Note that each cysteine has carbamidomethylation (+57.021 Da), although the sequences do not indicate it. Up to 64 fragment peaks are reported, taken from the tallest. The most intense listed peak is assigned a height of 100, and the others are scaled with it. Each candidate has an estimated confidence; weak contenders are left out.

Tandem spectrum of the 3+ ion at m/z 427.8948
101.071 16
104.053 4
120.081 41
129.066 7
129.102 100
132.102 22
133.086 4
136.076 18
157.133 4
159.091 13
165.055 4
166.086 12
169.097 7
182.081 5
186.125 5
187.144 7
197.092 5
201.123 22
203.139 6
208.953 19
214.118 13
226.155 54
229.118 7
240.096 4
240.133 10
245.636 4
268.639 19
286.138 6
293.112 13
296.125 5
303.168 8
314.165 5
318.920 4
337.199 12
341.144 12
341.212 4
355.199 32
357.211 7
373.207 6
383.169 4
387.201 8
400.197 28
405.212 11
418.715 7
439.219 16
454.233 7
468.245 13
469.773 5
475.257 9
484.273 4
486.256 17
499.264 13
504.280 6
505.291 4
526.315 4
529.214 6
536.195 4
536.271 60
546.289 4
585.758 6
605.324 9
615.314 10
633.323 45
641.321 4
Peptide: DLKEFLPKEY [very high, 99%]
Chemical formula: C61H92N12O18 | Calculated mass: 1280.6653 Da | Mass error: -2.1 ppm | Matched intensity: 41% | Cleavages seen: 7 of 9 | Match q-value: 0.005 | Protein: Talin-2 (TLN2, Q9Y4G6) | Taxon: Homo sapiens | Measured neutral mass: 1280.663 Da | Order not shown by the fragments: D1-L2, K8-E9
Identified fragments:
  182.081 y1
  439.219 y3
  536.271 y4
  268.639 y4^2
  229.118 b2
  357.211 b3
  486.256 b4
  633.323 b5
  293.112 y2-H2O
  454.233 y7-H2O^2
  468.245 b4-H2O
  615.314 b5-H2O
  201.123 a2
  355.199 int. PKE
  387.201 int. KEF-H2O
  405.212 int. KEF
  120.081 F immonium
  136.076 Y immonium

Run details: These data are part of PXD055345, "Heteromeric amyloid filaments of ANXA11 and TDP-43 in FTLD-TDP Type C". Sample origin: Homo sapiens. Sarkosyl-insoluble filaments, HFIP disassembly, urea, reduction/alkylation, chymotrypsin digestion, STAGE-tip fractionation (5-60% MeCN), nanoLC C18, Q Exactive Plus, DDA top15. Experimental condition: material: prefrontal cortex, sarkosyl-insoluble filament extract; clinical group: FTLD-TDP type C; extract: sarkosyl-insoluble, chymotrypsin digest; fraction: 4. Cleavage enzyme: chymotrypsin. Precursors were fragmented using HCD; instrument: Q Exactive Plus.